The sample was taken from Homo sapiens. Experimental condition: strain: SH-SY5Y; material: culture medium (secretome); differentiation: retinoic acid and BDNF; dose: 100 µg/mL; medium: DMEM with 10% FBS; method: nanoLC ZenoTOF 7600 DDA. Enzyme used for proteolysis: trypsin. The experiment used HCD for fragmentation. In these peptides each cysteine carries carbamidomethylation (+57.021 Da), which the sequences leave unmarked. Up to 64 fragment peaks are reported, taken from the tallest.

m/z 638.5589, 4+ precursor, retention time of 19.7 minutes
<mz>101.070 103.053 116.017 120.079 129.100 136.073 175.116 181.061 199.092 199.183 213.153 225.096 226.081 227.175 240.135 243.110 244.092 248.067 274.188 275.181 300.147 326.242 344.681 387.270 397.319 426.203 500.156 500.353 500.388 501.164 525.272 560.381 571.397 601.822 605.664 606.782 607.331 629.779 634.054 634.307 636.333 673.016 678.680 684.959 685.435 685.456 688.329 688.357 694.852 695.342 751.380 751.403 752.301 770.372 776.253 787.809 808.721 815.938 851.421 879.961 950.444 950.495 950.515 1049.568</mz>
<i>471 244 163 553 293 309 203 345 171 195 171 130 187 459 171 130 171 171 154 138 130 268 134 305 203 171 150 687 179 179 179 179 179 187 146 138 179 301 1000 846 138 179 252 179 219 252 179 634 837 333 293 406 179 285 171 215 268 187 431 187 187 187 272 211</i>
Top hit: QNCDQFEKLGEYGFQNALIVR, carrying a sodium ion in place of a proton (+21.982 Da) at an undetermined site (confidence 90%)
Peak labels: {"precursor-H2O++++": 634.054, "precursor-NH3++++": 634.307, "y12++": 694.852, "y4": 500.353, "F immonium": 120.079, "a1": 101.070, "int. LI": 227.175, "y13++": 751.403, "Y immonium": 136.073, "y3": 387.270, "y19+++": 770.372, "int. LIV": 326.242, "y17+++": 678.680, "y6": 685.435, "b13-NH3++": 787.809, "y1": 175.116, "int. LI-CO": 199.183, "b2-NH3": 226.081, "y15++": 879.961, "y5": 571.397, "int. DQ": 244.092, "b6-NH3": 776.253, "y2": 274.188, "b4-H2O": 500.156, "b2-H2O": 225.096, "b2": 243.110}